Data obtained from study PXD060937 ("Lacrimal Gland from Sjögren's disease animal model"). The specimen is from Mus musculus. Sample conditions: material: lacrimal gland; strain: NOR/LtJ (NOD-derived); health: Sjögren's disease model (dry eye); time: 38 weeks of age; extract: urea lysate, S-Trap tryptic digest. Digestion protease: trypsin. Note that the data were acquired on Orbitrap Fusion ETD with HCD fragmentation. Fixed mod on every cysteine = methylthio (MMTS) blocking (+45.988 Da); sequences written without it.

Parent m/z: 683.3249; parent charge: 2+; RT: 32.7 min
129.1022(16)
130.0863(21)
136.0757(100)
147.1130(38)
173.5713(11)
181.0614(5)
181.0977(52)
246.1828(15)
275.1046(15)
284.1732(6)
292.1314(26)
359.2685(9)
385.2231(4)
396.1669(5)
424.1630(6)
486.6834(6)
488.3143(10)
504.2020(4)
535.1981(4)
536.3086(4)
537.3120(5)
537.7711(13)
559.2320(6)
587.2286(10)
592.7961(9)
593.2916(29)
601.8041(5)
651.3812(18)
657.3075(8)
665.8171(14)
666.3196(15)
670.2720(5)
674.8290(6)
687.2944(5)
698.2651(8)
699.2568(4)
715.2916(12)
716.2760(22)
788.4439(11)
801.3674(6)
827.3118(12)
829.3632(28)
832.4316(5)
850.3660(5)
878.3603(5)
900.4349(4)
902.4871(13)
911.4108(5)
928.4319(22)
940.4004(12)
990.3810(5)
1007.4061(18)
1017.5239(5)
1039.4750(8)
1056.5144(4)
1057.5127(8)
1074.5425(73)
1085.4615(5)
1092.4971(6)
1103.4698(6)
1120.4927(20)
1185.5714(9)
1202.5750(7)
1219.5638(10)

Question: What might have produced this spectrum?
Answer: YQGDNHYELVK
P(correct): 99%
Also possible: -

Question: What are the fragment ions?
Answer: 147.1130 y1 | 246.1828 y2 | 359.2685 y3 | 488.3143 y4 | 651.3812 y5 | 788.4439 y6 | 902.4871 y7 | 1017.5239 y8 | 1074.5425 y9 | 537.7711 y9^2 | 1202.5750 y10 | 601.8041 y10^2 | 292.1314 b2 | 715.2916 b6 | 878.3603 b7 | 1007.4061 b8 | 504.2020 b8^2 | 1120.4927 b9 | 1219.5638 b10 | 129.1022 y1-H2O | 130.0863 y1-NH3 | 1056.5144 y9-H2O | 1057.5127 y9-NH3 | 1185.5714 y10-NH3 | 592.7961 y10-H2O^2 | 593.2916 y10-NH3^2 | 275.1046 b2-NH3 | 698.2651 b6-NH3 | 990.3810 b8-NH3 | 1103.4698 b9-NH3 | 687.2944 a6 | 674.8290 parent-NH3^2 | 424.1630 internal GDNH | 136.0757 immonium Y

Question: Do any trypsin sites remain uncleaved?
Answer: There are none.

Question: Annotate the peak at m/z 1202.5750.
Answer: Ion y10 is the peak at m/z 1202.5750: the last 10 residues (QGDNHYELVK), charge 1+.

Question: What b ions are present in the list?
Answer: b2, b6, b7, b8, b9 and b10.

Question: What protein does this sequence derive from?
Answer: Predicted gene 5938 (Gm5938, A2AEN9), residues 89 to 99.